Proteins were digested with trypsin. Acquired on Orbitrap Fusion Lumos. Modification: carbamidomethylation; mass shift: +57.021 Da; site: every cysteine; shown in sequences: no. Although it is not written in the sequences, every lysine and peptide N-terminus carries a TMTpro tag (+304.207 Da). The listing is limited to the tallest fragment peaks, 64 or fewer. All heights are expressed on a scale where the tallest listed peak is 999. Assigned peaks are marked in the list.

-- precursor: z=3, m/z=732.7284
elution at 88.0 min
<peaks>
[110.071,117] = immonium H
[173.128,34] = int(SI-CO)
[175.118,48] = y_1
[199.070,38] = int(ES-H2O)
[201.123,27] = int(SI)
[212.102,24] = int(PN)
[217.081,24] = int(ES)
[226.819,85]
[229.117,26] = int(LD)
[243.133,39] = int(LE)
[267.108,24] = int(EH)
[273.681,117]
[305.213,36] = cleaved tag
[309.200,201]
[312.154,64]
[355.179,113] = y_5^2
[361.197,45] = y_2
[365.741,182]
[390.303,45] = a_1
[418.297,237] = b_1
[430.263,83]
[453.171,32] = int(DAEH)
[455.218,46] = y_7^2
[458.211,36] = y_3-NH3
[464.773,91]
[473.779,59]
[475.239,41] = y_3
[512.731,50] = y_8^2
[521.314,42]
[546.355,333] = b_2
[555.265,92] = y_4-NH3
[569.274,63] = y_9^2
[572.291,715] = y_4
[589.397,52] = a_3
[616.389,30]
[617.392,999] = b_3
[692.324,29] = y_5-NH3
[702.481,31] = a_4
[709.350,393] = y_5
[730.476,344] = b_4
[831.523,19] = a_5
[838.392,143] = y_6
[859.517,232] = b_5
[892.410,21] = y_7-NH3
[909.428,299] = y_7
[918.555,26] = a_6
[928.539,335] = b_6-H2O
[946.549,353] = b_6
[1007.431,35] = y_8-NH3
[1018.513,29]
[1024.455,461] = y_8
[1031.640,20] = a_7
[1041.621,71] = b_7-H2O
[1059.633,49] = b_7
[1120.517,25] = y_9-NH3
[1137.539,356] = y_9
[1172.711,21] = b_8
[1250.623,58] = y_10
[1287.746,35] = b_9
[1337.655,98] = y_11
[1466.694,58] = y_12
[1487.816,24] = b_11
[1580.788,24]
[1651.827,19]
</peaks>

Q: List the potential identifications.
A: IQALESILDAEHPNWR
Match confidence: 0.99

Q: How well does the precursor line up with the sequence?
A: Computed m/z 732.7293, giving -1.2 ppm error.

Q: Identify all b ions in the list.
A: b1, b2, b3, b4, b5, b6, b7, b8, b9 and b11.

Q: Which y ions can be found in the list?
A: y1, y2, y3, y4, y5, y6, y7, y8, y9, y10, y11 and y12.

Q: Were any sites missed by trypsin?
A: None.